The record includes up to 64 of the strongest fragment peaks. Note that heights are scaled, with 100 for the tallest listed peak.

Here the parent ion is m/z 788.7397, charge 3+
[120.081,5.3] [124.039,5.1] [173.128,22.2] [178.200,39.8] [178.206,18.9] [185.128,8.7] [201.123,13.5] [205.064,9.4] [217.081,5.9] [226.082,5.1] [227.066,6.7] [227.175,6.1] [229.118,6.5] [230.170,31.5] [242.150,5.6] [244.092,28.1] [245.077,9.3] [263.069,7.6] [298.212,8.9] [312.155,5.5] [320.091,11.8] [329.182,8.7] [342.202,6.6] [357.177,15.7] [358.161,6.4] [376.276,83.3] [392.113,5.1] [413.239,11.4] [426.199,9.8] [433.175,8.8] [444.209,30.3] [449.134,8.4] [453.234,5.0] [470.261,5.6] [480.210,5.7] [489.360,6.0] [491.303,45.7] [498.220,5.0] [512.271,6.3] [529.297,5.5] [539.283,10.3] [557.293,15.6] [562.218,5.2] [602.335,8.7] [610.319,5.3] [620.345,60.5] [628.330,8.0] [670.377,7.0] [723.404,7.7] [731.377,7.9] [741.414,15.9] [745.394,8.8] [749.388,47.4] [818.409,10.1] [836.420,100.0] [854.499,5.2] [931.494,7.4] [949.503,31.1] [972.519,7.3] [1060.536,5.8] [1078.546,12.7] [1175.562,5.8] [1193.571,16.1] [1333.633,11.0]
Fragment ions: 376.28 [y1 +K(+229.16)] | 491.30 [y2 +D] | 620.35 [y3 +E] | 749.39 [y4 +E] | 836.42 [y5 +S] | 949.50 [y6 +L] | 1078.55 [y7 +E] | 1193.57 [y8 +D] | 201.12 [b2 +SL] | 329.18 [b3 +Q] | 444.21 [b4 +D] | 557.29 [b5 +I] | 670.38 [b6 +I] | 741.41 [b7 +A] | 854.50 [b8 +I] | 602.34 [y3-H2O] | 731.38 [y4-H2O] | 818.41 [y5-H2O] | 931.49 [y6-H2O] | 1060.54 [y7-H2O] | 1175.56 [y8-H2O] | 1333.63 [y10-CH4SO] | 312.16 [b3-NH3] | 426.20 [b4-H2O] | 539.28 [b5-H2O] | 723.40 [b7-H2O] | 173.13 [a2] | 529.30 [a5] | 185.13 [IA internal] | 205.06 [GM(+15.99) internal] | 217.08 [SE internal] | 227.07 [DE-H2O internal] | 227.18 [II internal] | 229.12 [DI internal] | 242.15 [LQ internal] | 244.09 [QD internal] | 245.08 [DE internal] | 263.07 [M(+15.99)D internal] | 298.21 [IIA internal] | 320.09 [GM(+15.99)D internal] | 342.20 [DII internal] | 357.18 [LQD internal] | 358.16 [DEL internal] | 392.11 [M(+15.99)DE internal] | 413.24 [DIIA internal] | 433.18 [LGM(+15.99)D internal] | 449.13 [GM(+15.99)DE internal] | 470.26 [LQDI internal] | 230.17 [whole tag]
Rank 1: SLQDIIAILGM(+15.99)DELSEEDK(+229.16), 99%
Modifications: oxidation on M11 and a TMT 6/10/11-plex tag on K19 | Theoretical neutral mass: 2363.1981 Da | Matched intensity: 86% | Backbone bonds with an ion: 15 of 18 | Observed mass: 2363.197 Da

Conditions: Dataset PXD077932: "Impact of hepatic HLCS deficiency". The sample is from Mus musculus. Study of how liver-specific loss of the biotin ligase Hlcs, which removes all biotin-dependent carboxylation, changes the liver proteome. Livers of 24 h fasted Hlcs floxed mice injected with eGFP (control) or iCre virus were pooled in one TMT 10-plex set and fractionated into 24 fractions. Sample details: run type: fraction series; material: liver; genotype: Hlcs floxed; time: 24 h fasted; tmt mix: eGFP-injected control and iCre-injected Hlcs liver knockout; fraction: 15. Protease used: trypsin. Instrument = Orbitrap Fusion Lumos; fragmentation = HCD.